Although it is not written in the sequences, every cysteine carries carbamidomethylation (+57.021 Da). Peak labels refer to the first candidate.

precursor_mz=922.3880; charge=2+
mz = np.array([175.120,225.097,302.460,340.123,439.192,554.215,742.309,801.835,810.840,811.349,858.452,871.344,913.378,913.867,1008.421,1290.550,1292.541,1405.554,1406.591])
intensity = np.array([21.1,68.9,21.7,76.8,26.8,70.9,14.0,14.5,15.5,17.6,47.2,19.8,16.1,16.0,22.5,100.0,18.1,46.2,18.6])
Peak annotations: 175.120 (y1), 225.097 (b2), 340.123 (b3), 439.192 (b4), 554.215 (b5), 742.309 (y6), 801.835 (y14-NH3^2+), 913.378 (p-H2O^2+), 913.867 (p-NH3^2+), 1008.421 (y8), 1290.550 (y11), 1405.554 (y12)
Candidate: SHDVDGPQHEYMTGDR
Chance of being right: 0.90
Modified residues: none; Molecular formula: C75H110N24O29S; Mass error: +1.3 ppm; Intensity explained: 76%; Bond coverage: 7 of 15; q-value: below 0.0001; Neutral mass: 1842.761 Da

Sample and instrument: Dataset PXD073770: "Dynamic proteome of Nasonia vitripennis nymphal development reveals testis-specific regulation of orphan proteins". Sample: Nasonia vitripennis. The digesting enzyme was trypsin. Note that the instrument was Q Exactive HF.